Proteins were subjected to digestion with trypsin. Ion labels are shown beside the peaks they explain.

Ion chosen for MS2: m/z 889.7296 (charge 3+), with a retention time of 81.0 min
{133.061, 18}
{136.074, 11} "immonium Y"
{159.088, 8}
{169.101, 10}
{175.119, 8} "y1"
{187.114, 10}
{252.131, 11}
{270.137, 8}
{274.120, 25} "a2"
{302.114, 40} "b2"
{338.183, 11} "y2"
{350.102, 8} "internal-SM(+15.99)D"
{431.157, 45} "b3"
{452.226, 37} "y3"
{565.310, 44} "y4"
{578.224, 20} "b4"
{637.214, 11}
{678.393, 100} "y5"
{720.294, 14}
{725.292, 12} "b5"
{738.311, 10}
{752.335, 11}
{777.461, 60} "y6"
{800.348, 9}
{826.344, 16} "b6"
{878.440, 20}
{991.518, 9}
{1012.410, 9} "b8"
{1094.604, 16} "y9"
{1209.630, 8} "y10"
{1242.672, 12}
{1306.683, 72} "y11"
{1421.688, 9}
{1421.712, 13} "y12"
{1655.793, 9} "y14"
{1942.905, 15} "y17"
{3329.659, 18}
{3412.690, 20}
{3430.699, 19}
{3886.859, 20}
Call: DWEFFTGESM(+15.99)DPDGM(+15.99)LVLLNYR (very high, 99%)
Modified residues: oxidation on M10 and oxidation on M15
Elemental formula: C119H171N27O39S2
Mass error: +0.0 ppm
Matched intensity: 70%
Cleavages seen: 16 of 21
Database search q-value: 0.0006
Measured neutral mass: 2666.167 Da
Stretches of unproven order: D1-W2, G7-E8, S9-M10, G14-L16